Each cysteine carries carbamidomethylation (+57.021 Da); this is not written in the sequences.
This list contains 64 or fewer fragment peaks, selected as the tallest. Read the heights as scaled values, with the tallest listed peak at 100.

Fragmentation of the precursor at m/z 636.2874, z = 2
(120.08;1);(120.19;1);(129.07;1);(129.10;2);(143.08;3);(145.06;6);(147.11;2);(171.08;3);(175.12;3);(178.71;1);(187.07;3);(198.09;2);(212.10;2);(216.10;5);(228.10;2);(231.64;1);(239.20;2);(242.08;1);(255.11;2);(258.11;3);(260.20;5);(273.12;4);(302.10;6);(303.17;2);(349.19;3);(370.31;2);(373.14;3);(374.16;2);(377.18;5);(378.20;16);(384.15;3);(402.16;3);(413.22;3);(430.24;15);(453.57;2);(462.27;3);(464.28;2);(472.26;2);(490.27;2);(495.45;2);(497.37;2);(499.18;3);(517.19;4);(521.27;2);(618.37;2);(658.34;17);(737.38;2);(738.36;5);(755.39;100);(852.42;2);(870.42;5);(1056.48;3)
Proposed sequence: SGAGEDPPMPASR
Chance of being right: 0.99
PTMs: none
Chemical formula: C51H82N16O20S
Calculated mass: 1270.5612 Da
Mass error: -0.7 ppm
Share of listed intensity explained: 78%
Protein match: Transforming acidic coiled-coil-containing protein 3 (TACC3, Q9Y6A5)
Species: Homo sapiens
Neutral mass: 1270.560 Da
Residues the ladder does not order: S1-G2, P8-M9, P10-S12
Identified fragments: internal-GA = 129.07, b2 = 145.06, y1 = 175.12, internal-GE = 187.07, b3-H2O = 198.09, b3 = 216.10, b4-H2O = 255.11, internal-AGE = 258.11, b4 = 273.12, internal-GED = 302.10, internal-AGED = 373.14, y7^2+ = 378.20, b5-H2O = 384.15, b5 = 402.16, y4-NH3 = 413.22, y4 = 430.24, b6-H2O = 499.18, b6 = 517.19, y6 = 658.34, y7-H2O = 737.38, y7-NH3 = 738.36, y7 = 755.39, y8 = 870.42, y10 = 1056.48

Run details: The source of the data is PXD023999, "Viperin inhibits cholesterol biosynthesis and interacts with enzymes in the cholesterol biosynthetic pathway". Organism of origin: Homo sapiens. Sample conditions: strain: HEK293T; material: cells; genotype: 3x-FLAG empty vector; treatment: anti-FLAG pull-down; extract: anti-FLAG immunoprecipitation. The digesting enzyme was trypsin. Acquisition details: instrument Orbitrap Fusion, fragmentation HCD.